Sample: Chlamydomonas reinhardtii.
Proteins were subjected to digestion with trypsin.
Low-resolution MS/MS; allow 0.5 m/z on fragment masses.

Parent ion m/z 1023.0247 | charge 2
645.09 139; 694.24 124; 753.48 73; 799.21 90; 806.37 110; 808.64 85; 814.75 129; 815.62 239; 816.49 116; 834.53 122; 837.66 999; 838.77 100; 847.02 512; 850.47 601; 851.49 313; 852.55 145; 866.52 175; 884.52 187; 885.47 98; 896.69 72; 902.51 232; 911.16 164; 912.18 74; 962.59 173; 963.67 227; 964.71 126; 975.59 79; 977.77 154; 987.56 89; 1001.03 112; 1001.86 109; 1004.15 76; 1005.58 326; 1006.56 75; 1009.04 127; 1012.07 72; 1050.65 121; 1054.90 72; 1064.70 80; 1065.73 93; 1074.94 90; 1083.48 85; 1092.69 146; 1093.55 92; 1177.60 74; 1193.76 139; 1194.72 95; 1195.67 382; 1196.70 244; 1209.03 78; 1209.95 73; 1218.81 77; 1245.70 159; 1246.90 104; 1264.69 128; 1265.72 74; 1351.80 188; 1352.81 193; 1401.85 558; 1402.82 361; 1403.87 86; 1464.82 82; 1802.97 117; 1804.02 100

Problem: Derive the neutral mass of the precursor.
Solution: 2044.035 Da, i.e. (m/z − 1.00728) × 2.

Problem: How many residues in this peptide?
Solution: Residue count: 18.

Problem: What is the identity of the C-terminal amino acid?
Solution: The residue is arginine (R).

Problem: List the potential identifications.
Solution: SHVQELSATELPHLDNVR [secure]

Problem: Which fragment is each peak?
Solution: 850.47 -> y7 | 963.67 -> y8 | 1092.69 -> y9 | 1193.76 -> y10 | 1264.69 -> y11 | 1351.80 -> y12 | 1464.82 -> y13 | 911.16 -> y16++ | 852.55 -> b8 | 1195.67 -> b11 | 834.53 -> b8-H2O | 1064.70 -> b10-H2O | 1177.60 -> b11-H2O | 1401.85 -> a13 | 851.49 -> y7 M+1 | 964.71 -> y8 M+1 | 1093.55 -> y9 M+1 | 1194.72 -> y10 M+1 | 1196.70 -> b11 M+1 | 1265.72 -> y11 M+1 | 1352.81 -> y12 M+1

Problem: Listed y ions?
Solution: y7, y8, y9, y10, y11, y12, y13 and y16.

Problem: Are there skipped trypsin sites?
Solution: No site was missed.

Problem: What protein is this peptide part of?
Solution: Gem-associated protein 2 (CHLRE_09g405650v5, A0A2K3DF81), residues 195 to 212.